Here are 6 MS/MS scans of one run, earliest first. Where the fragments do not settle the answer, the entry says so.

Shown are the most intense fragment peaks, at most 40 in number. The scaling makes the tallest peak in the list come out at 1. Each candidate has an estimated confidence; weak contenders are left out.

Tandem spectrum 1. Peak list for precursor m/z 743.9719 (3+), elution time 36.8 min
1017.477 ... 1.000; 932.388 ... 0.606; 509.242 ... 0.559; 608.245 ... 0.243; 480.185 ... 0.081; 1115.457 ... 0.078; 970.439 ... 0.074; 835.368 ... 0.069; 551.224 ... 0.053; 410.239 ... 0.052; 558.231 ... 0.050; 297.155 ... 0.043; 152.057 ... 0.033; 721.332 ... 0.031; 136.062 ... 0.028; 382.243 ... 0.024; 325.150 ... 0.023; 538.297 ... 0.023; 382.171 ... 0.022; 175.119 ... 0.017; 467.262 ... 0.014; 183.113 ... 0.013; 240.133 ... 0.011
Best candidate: KDLY[+79.9663]EAIDSEGHSY[+79.9663]MRR (15%); alternatively KDLY[+79.9663]EAIDSEGHS[+79.9663]YMRR (15%); alternatively KDLYEAIDS[+79.9663]EGHSY[+79.9663]MRR (10%); alternatively KDLYEAIDS[+79.9663]EGHS[+79.9663]YMRR (10%); alternatively another sequence or form (50%)
What each peak is (top candidate):
1017.477 ... 1.000 <?>; 932.388 ... 0.606 <?>; 509.242 ... 0.559 <?>; 608.245 ... 0.243 <?>; 480.185 ... 0.081 <?>; 1115.457 ... 0.078 <b(9)>; 970.439 ... 0.074 <?>; 835.368 ... 0.069 <?>; 551.224 ... 0.053 <?>; 410.239 ... 0.052 <?>; 558.231 ... 0.050 <b(9)++>; 297.155 ... 0.043 <?>; 152.057 ... 0.033 <?>; 721.332 ... 0.031 <?>; 136.062 ... 0.028 <?>; 382.243 ... 0.024 <?>; 325.150 ... 0.023 <?>; 538.297 ... 0.023 <?>; 382.171 ... 0.022 <?>; 175.119 ... 0.017 <y(1)>; 467.262 ... 0.014 <?>; 183.113 ... 0.013 <?>; 240.133 ... 0.011 <?>

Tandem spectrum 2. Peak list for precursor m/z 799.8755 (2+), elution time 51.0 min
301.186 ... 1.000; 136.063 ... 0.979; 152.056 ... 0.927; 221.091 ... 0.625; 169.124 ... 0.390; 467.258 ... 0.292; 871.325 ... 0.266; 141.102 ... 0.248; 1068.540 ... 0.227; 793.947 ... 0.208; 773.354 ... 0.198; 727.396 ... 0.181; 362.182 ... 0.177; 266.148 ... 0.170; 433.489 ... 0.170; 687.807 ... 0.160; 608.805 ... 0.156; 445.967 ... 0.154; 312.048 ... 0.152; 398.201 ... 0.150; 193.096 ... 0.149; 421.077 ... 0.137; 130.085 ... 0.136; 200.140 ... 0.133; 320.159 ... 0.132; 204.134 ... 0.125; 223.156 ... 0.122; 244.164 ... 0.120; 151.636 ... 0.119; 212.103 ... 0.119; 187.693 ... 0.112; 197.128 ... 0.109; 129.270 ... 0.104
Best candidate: GYVLGETSNLPS[+79.9663]PGK (85%); alternatively another sequence or form (15%)
Modifications: phosphorylation on S12; Chemical formula: C67H108N17O26P; Bond coverage: 4 of 14; Order taken from the database: G1-Y2, L4-S12, G14-K15
What each peak is:
301.186 ... 1.000 <y(3)>; 136.063 ... 0.979 <?>; 152.056 ... 0.927 <?>; 221.091 ... 0.625 <b(2)>; 169.124 ... 0.390 <?>; 467.258 ... 0.292 <y(5)-H3PO4>; 871.325 ... 0.266 <?>; 141.102 ... 0.248 <?>; 1068.540 ... 0.227 <y(11)-H3PO4>; 793.947 ... 0.208 <?>; 773.354 ... 0.198 <?>; 727.396 ... 0.181 <?>; 362.182 ... 0.177 <?>; 266.148 ... 0.170 <?>; 433.489 ... 0.170 <?>; 687.807 ... 0.160 <?>; 608.805 ... 0.156 <?>; 445.967 ... 0.154 <?>; 312.048 ... 0.152 <?>; 398.201 ... 0.150 <?>; 193.096 ... 0.149 <a(2)>; 421.077 ... 0.137 <?>; 130.085 ... 0.136 <y(1)-NH3>; 200.140 ... 0.133 <?>; 320.159 ... 0.132 <b(3)>; 204.134 ... 0.125 <y(2)>; 223.156 ... 0.122 <?>; 244.164 ... 0.120 <?>; 151.636 ... 0.119 <?>; 212.103 ... 0.119 <?>; 187.693 ... 0.112 <?>; 197.128 ... 0.109 <?>; 129.270 ... 0.104 <?>

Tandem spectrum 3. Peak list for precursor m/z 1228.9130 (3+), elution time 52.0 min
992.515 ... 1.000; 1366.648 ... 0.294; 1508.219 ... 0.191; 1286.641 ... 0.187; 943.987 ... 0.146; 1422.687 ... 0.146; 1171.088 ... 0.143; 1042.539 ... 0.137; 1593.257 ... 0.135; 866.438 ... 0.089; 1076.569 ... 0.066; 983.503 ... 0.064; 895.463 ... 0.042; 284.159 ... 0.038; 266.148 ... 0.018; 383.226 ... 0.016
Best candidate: ITS[+79.9663]VSTGNLC[+57.0215]TEEQTPPPRPEAYPIPTQTYTR (30%); alternatively ITSVS[+79.9663]TGNLC[+57.0215]TEEQTPPPRPEAYPIPTQTYTR (25%); alternatively ITSVST[+79.9663]GNLC[+57.0215]TEEQTPPPRPEAYPIPTQTYTR (15%); alternatively IT[+79.9663]SVSTGNLC[+57.0215]TEEQTPPPRPEAYPIPTQTYTR (15%)
What each peak is (top candidate):
992.515 ... 1.000 <y(17)++>; 1366.648 ... 0.294 <y(23)++>; 1508.219 ... 0.191 <?>; 1286.641 ... 0.187 <y(22)++>; 943.987 ... 0.146 <y(16)++>; 1422.687 ... 0.146 <y(12)-NH3>; 1171.088 ... 0.143 <?>; 1042.539 ... 0.137 <?>; 1593.257 ... 0.135 <?>; 866.438 ... 0.089 <y(7)>; 1076.569 ... 0.066 <y(9)>; 983.503 ... 0.064 <y(17)-H2O++>; 895.463 ... 0.042 <y(15)++>; 284.159 ... 0.038 <b(3)-H3PO4>; 266.148 ... 0.018 <?>; 383.226 ... 0.016 <b(4)-H3PO4>

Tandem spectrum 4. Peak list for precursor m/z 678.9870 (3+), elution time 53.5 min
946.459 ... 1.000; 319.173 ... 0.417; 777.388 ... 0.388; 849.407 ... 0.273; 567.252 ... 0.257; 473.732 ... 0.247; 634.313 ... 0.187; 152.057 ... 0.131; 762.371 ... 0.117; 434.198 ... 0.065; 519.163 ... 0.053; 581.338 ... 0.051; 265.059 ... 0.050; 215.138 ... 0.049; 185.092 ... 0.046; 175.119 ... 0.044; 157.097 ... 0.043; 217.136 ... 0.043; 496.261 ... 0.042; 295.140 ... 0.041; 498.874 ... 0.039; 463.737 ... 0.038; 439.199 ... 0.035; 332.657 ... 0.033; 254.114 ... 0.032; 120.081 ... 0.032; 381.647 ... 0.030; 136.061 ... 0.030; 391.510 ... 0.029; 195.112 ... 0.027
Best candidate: S[+79.9663]PSGGAAGPLLTPSQSLDGSR (75%); alternatively SPS[+79.9663]GGAAGPLLTPSQSLDGSR (25%)
What each peak is (top candidate):
946.459 ... 1.000 <y(9)>; 319.173 ... 0.417 <y(3)>; 777.388 ... 0.388 <b(10)-H3PO4>; 849.407 ... 0.273 <y(8)>; 567.252 ... 0.257 <b(8)-H3PO4>; 473.732 ... 0.247 <y(9)++>; 634.313 ... 0.187 <y(6)>; 152.057 ... 0.131 <?>; 762.371 ... 0.117 <y(7)>; 434.198 ... 0.065 <y(4)>; 519.163 ... 0.053 <b(6)-H2O>; 581.338 ... 0.051 <?>; 265.059 ... 0.050 <b(2)>; 215.138 ... 0.049 <internal LT>; 185.092 ... 0.046 <internal PS>; 175.119 ... 0.044 <y(1)>; 157.097 ... 0.043 <internal PS-CO>; 217.136 ... 0.043 <?>; 496.261 ... 0.042 <?>; 295.140 ... 0.041 <?>; 498.874 ... 0.039 <?>; 463.737 ... 0.038 <?>; 439.199 ... 0.035 <b(6)-H3PO4>; 332.657 ... 0.033 <?>; 254.114 ... 0.032 <b(3)-H3PO4>; 120.081 ... 0.032 <?>; 381.647 ... 0.030 <?>; 136.061 ... 0.030 <?>; 391.510 ... 0.029 <?>; 195.112 ... 0.027 <?>

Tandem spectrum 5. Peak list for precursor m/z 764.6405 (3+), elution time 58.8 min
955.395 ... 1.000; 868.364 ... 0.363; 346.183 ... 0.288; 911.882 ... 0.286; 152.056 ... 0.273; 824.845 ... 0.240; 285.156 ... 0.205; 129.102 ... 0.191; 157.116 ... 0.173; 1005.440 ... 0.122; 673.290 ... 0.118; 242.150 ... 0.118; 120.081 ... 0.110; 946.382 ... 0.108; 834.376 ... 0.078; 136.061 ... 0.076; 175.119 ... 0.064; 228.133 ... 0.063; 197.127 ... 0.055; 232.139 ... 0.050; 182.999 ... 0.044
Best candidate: no reliable match

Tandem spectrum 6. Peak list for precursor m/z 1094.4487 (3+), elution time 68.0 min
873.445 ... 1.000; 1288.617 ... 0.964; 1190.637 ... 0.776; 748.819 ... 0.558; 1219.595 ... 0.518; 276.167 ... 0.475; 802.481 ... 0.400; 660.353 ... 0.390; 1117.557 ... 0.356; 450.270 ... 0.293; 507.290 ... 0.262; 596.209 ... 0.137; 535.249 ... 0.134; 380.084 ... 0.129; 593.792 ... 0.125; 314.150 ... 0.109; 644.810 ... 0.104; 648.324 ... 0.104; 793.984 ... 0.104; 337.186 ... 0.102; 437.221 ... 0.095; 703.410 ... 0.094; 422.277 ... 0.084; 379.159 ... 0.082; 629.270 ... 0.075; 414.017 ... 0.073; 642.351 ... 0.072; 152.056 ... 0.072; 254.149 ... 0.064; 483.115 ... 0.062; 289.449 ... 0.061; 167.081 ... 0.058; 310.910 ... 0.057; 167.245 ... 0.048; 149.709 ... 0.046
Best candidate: TC[+57.0215]NS[+79.9663]PQNSTDSVSDIVPDS[+79.9663]PFPGALGSDTR (35%); alternatively T[+79.9663]C[+57.0215]NSPQNSTDSVSDIVPDS[+79.9663]PFPGALGSDTR (10%); alternatively TC[+57.0215]NSPQNS[+79.9663]TDSVSDIVPDS[+79.9663]PFPGALGSDTR (5%); alternatively another sequence or form (50%)
What each peak is (top candidate):
873.445 ... 1.000 <y(9)>; 1288.617 ... 0.964 <?>; 1190.637 ... 0.776 <?>; 748.819 ... 0.558 <y(14)++>; 1219.595 ... 0.518 <?>; 276.167 ... 0.475 <y(2)>; 802.481 ... 0.400 <?>; 660.353 ... 0.390 <?>; 1117.557 ... 0.356 <y(11)>; 450.270 ... 0.293 <?>; 507.290 ... 0.262 <?>; 596.209 ... 0.137 <?>; 535.249 ... 0.134 <y(5)>; 380.084 ... 0.129 <internal PDS[+79.9663]>; 593.792 ... 0.125 <y(12)-H3PO4++>; 314.150 ... 0.109 <?>; 644.810 ... 0.104 <?>; 648.324 ... 0.104 <y(6)>; 793.984 ... 0.104 <?>; 337.186 ... 0.102 <?>; 437.221 ... 0.095 <y(9)++>; 703.410 ... 0.094 <?>; 422.277 ... 0.084 <?>; 379.159 ... 0.082 <?>; 629.270 ... 0.075 <?>; 414.017 ... 0.073 <?>; 642.351 ... 0.072 <?>; 152.056 ... 0.072 <?>; 254.149 ... 0.064 <?>; 483.115 ... 0.062 <?>; 289.449 ... 0.061 <?>; 167.081 ... 0.058 <?>; 310.910 ... 0.057 <?>; 167.245 ... 0.048 <?>; 149.709 ... 0.046 <?>

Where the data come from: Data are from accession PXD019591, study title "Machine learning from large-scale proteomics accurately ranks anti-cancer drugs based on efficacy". Source species: Homo sapiens. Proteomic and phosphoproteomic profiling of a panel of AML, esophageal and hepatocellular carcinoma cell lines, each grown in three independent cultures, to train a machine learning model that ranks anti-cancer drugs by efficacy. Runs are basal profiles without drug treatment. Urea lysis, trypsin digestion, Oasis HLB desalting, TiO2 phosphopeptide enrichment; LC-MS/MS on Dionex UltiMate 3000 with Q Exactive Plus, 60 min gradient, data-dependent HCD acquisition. The protease used was trypsin. For these measurements the instrument was Q Exactive Plus.